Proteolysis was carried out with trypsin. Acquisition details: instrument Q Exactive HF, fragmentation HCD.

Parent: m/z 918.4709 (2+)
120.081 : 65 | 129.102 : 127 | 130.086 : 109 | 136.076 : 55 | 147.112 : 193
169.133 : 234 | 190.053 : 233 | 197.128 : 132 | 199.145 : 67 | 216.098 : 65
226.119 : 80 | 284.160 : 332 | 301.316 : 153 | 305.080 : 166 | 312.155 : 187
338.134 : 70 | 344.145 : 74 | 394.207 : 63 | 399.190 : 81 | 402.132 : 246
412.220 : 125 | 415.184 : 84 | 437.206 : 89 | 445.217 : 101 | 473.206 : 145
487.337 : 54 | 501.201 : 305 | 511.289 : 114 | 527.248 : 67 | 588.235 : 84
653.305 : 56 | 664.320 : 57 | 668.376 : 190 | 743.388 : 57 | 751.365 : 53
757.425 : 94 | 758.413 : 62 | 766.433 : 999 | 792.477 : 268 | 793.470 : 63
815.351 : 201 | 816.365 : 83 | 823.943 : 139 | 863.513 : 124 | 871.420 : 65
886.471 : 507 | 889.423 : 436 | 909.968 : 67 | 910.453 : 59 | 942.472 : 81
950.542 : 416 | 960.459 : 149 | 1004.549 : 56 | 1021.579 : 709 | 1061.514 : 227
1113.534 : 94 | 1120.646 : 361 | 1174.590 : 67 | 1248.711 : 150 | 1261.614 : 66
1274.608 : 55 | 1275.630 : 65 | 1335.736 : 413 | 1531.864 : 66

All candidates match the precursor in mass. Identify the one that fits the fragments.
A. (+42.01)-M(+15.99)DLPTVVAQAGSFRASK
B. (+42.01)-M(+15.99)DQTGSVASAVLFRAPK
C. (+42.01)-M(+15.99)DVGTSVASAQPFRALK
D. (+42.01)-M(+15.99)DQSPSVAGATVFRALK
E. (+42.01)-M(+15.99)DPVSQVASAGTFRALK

It's E: (+42.01)-M(+15.99)DPVSQVASAGTFRALK.

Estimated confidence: 0.99
Annotated peaks: 147.112 (y1) | 487.337 (y4) | 792.477 (y7) | 863.513 (y8) | 950.542 (y9) | 1021.579 (y10) | 511.289 (y10++) | 1120.646 (y11) | 1248.711 (y12) | 1335.736 (y13) | 668.376 (y13++) | 1531.864 (y15) | 766.433 (y15++) | 823.943 (y16++) | 190.053 (b1) | 305.080 (b2) | 402.132 (b3) | 501.201 (b4) | 588.235 (b5) | 815.351 (b7) | 129.102 (y1-H2O) | 130.086 (y1-NH3) | 1004.549 (y10-NH3) | 757.425 (y15-H2O++) | 338.134 (b3-CH4SO) | 437.206 (b4-CH4SO) | 751.365 (b7-CH4SO) | 473.206 (a4) | 886.471 (precursor-CH4SO++) | 909.968 (precursor-NH3++) | 169.133 (internal PV-CO) | 197.128 (internal PV) | 216.098 (internal SQ) | 284.160 (internal PVS) | 312.155 (internal DPV) | 399.190 (internal DPVS) | 412.220 (internal PVSQ) | 120.081 (imm(F))
Likely also present: LSSFATSVAEDQSVASLTAPQTEETGK, charge 3, m/z 918.78; its peaks: 889.423 (y8) | 960.459 (y9) | 1061.514 (y10) | 1174.590 (y11)